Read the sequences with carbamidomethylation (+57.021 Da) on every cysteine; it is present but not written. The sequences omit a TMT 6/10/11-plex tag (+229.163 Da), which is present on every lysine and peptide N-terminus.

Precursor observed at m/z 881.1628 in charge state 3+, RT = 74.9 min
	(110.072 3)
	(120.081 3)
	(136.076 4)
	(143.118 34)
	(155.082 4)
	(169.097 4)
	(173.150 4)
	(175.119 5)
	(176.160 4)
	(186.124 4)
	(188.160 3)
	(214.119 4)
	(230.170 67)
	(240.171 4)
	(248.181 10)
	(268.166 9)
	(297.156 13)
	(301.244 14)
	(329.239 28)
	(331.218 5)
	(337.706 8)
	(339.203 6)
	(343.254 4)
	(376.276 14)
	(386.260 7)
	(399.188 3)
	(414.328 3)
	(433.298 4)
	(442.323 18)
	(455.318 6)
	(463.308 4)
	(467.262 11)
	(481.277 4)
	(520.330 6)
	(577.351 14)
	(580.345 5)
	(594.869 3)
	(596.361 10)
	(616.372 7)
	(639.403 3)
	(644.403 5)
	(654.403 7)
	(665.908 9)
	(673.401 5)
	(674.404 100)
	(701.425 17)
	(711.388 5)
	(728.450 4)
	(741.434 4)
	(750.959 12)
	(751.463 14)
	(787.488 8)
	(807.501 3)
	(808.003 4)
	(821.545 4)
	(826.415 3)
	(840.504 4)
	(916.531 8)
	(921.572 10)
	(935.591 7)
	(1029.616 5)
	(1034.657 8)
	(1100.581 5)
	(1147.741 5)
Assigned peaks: y1 +K (376.276), y2 +G (433.298), y3 +Y (596.361), y4 +D (711.388), y5 +D (826.415), y15^2 (1100.581), b1 +V (329.239), b2 +L (442.323), b4 +PD (654.403), b5 +S (741.434), b6 +V (840.504), a1 (301.244), a2 (414.328), internal-PDSV (399.188), imm(F) (120.081), imm(Y) (136.076), whole tag (230.170)
Candidates: {"VLPDSVIQETFKDDYGK": "confident, 99%"}
Molecular formula: C112[13C]12H196N23[15N]3O36 | Mass error: +1.8 ppm | Explained intensity: 32% | Bond coverage: 10 of 16 | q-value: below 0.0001 | Precursor neutral mass: 2640.467 Da

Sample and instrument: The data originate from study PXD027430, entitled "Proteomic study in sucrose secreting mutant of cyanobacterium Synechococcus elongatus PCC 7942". Sample origin: Synechococcus elongatus PCC 7942 = FACHB-805. Experimental condition: strain: PCC 7942. Proteins were proteolysed with trypsin. Measurements were performed with Q Exactive HF as the instrument.